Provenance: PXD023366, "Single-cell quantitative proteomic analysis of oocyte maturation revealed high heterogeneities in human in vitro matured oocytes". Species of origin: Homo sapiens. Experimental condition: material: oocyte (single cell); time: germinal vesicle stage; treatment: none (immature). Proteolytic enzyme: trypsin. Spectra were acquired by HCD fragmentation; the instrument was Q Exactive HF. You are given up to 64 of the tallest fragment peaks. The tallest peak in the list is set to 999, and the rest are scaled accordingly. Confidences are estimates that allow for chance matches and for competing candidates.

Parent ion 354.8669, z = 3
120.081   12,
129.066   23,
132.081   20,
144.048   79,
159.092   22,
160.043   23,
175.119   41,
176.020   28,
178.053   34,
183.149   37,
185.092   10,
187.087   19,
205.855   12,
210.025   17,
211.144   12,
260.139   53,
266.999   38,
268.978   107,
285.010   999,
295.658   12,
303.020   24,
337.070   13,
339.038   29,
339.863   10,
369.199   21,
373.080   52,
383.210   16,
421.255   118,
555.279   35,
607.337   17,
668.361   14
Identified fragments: y1 = 175.119 | y3 = 369.199 | y4 = 555.279 | y5 = 668.361 | y6++ = 383.210 | b2 = 185.092 | immonium W = 159.092
Peptide candidates:
1. SPIPLWGHR (90%)
Formula: C50H75N15O11 | Bond coverage: 6 of 8 | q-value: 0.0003 | Source protein: Serine/threonine-protein kinase 31 (STK31, Q9BXU1) | Neutral mass: 1061.579 Da | Residues whose order the peaks leave open: S1-P2, G7-H8